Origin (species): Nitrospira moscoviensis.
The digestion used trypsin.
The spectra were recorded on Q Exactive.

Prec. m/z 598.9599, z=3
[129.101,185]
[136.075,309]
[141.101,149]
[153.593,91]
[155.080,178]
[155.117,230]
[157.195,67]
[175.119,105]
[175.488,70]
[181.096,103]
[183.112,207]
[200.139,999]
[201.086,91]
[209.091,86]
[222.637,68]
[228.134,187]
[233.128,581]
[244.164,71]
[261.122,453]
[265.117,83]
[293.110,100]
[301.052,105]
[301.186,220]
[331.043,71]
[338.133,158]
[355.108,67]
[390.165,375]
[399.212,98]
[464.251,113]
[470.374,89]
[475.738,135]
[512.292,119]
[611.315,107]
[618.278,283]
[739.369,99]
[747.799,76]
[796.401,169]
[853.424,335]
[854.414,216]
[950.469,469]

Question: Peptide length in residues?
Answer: 17 residues.

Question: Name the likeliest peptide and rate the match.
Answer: NIPYELDPGGGAFYGPK
Confidence in the match: very high

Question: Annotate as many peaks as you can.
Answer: {"a(2)": 200.14, "internal PY-CO": 233.13, "y(10)": 950.47, "internal PY": 261.12, "internal PYE": 390.17, "y(9)": 853.42, "imm Y": 136.08, "internal PYELD": 618.28, "y(3)": 301.19, "b(2)": 228.13, "y(1)-H2O": 129.10, "internal PG": 155.08, "y(8)": 796.40, "y(10)²⁺": 475.74, "y(4)": 464.25, "y(5)": 611.32, "internal YE": 293.11, "y(7)": 739.37, "internal YE-CO": 265.12, "y(2)": 244.16}

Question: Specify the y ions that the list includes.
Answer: y2, y3, y4, y5, y7, y8, y9 and y10.

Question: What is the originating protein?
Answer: Threonine--tRNA ligase (thrS, A0A0K2G831), residues 449 to 465.

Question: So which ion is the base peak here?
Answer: The peak at m/z 200.139 is a(2): the first 2 residues (NI), charge 1+, minus CO.

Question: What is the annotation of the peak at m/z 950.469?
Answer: The ion at m/z 950.469 is y(10), corresponding to the last 10 residues (PGGGAFYGPK), charge 1+.